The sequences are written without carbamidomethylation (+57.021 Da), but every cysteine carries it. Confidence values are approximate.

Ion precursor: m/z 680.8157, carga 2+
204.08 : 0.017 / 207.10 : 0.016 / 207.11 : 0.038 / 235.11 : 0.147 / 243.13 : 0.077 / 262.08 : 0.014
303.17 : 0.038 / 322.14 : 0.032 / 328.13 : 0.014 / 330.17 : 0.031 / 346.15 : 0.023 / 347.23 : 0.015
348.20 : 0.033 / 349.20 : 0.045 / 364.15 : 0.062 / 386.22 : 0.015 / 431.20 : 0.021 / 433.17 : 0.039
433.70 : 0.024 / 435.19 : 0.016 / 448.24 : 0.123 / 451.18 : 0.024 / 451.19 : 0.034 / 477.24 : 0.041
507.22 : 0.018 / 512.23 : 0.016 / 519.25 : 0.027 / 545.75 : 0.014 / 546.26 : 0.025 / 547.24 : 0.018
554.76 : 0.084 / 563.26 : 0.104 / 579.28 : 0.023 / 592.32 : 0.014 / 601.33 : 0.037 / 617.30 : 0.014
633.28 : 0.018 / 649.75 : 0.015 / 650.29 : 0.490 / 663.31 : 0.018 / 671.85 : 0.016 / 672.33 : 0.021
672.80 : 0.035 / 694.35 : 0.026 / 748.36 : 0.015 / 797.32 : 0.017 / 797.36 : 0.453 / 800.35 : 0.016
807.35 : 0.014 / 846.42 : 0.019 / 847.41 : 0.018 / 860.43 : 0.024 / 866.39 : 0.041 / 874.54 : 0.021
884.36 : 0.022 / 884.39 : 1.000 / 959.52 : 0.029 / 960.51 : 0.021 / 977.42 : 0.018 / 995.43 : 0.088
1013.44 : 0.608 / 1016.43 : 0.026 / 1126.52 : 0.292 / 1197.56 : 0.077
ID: YALESFSDCLR
Estimated confidence: 0.99
Modifications: only the fixed ones
Chemical formula: C59H89N15O20S
Calculated mass: 1359.6129 Da
Explained intensity: 82%
Backbone bonds with an ion: 8 of 10
Observed mass: 1359.617 Da
Order not shown by the fragments: C9-R11
Peak assignments: {"448.24": "y3", "563.26": "y4", "650.29": "y5", "797.36": "y6", "884.39": "y7", "1013.44": "y8", "507.22": "y8++", "1126.52": "y9", "1197.56": "y10", "235.11": "b2", "348.20": "b3", "477.24": "b4", "431.20": "y3-NH3", "866.39": "y7-H2O", "433.70": "y7-H2O++", "995.43": "y8-H2O", "554.76": "y9-H2O++", "546.26": "b5-H2O", "207.11": "a2", "243.13": "internal-LE", "322.14": "internal-SFS", "330.17": "internal-LES", "364.15": "internal-ESF"}

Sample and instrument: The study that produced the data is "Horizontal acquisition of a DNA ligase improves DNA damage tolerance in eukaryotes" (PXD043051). The biological material was derived from Adineta vaga. Recorded for this sample: material: whole animal soluble protein extract. Peptides were produced with trypsin as the protease. The measurements were made on timsTOF Pro.